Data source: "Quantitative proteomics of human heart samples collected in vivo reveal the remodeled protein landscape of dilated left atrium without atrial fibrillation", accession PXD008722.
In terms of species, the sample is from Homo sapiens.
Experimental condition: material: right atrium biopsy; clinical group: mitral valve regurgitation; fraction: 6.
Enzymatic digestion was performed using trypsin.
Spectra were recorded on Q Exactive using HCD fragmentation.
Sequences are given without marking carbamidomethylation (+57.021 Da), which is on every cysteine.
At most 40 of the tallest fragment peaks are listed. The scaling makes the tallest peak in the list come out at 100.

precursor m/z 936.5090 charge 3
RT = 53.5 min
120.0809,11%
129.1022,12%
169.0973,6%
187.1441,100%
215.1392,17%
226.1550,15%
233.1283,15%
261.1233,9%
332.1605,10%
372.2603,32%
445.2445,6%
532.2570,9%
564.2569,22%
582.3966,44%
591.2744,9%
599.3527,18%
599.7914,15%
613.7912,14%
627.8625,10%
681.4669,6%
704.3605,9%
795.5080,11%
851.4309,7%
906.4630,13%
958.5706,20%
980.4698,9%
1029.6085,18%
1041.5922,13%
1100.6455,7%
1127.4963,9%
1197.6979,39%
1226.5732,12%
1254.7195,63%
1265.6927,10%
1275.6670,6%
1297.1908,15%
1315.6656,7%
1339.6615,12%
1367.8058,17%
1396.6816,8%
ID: TIPYSDKLFEM(+15.99)VLGPAAYNVPLPKK (90%)
Theoretical neutral mass: 2806.4979 Da
Share of listed intensity explained: 73%
Source protein: MICOS complex subunit MIC60 (IMMT, Q16891)
Protein positions: 78-102
Residues whose order the peaks leave open: T1-I2, P3-V12, P21-L22, P23-K25
Assigned peaks: 187.1441 a2, 1254.7195 y12, 582.3966 y5, 1197.6979 y11, 372.2603 y3, 958.5706 y8, 599.3527 y11(2+), 1029.6085 y9, 215.1392 b2, 1367.8058 y13, 1297.1908 y23(2+), 233.1283 internal PY-CO, 226.1550 internal PK, 129.1022 y1-H2O, 120.0809 F immonium, 795.5080 y7, 627.8625 y12(2+), 591.2744 internal PYSDK, 261.1233 internal PY, 704.3605 internal PYSDKL, 1100.6455 y10, 681.4669 y6, 169.0973 internal PA